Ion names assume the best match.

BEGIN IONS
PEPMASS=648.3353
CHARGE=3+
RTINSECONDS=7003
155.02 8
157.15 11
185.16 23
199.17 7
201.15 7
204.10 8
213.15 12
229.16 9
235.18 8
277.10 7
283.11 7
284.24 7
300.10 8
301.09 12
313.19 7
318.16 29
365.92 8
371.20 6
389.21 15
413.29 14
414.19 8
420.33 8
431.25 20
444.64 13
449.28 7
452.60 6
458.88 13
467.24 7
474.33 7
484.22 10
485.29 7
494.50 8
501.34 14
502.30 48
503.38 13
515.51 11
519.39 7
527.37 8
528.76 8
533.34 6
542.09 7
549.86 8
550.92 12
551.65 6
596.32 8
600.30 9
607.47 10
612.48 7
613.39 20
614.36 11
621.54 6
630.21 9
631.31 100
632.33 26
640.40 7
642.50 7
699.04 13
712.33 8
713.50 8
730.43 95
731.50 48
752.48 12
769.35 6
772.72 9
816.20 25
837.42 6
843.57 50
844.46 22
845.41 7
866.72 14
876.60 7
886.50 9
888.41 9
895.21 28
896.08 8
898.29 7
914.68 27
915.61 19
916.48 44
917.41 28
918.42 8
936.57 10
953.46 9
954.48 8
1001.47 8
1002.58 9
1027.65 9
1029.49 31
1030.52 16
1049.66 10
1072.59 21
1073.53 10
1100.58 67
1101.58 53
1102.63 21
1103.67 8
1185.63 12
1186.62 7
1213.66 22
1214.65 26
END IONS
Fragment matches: y2 204.10, y3 318.16, y4 431.25, y5 502.30, y6 631.31, y7 730.43, y7^2 365.92, y8 843.57, y9 914.68, y10 1027.65, y11^2 549.86, y13^2 699.04, y14^2 772.72, y15^2 816.20, y16^2 866.72, y17^2 895.21, b2 155.02, b4 313.19, b9 916.48, b9^2 458.88, b10 1029.49, b10^2 515.51, b11 1100.58, b11^2 550.92, b12 1213.66, b12^2 607.47, y3-18 300.10, y3-17 301.09, y4-18 413.29, y5-18 484.22, y6-18 613.39, precursor-18^3 642.50, y5 M+1 503.38, y6-18 M+1 614.36, y6 M+1 632.33, y7 M+1 731.50, y8 M+1 844.46, y9 M+1 915.61, b9 M+1 917.41, b10 M+1 1030.52, b11 M+1 1101.58
Putative peptide: GPGTSFEFALAIVEALNGK, carrying a sodium ion in place of a proton (+21.982 Da) at an undetermined site
Match probability: 90%
Protein's organism: Homo sapiens
Neutral mass: 1941.984 Da

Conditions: The biological material was derived from Homo sapiens. Cryosections lysed in SDS buffer with sonication, reduced (TCEP), alkylated (IAA), S-Trap trypsin digestion; nano-LC C18 120 min gradient, DIA acquisition on Orbitrap with iRT standards; MaxQuant library-based LFQ. Sample conditions: material: skeletal muscle biopsy; clinical group: healthy (no neuromuscular disorder); extract: whole tissue protein lysate, tryptic digest. Proteins were digested with trypsin. MS/MS on Orbitrap Fusion Lumos, fragmentation by HCD. The fragment scans are low resolution (about ±0.5 m/z).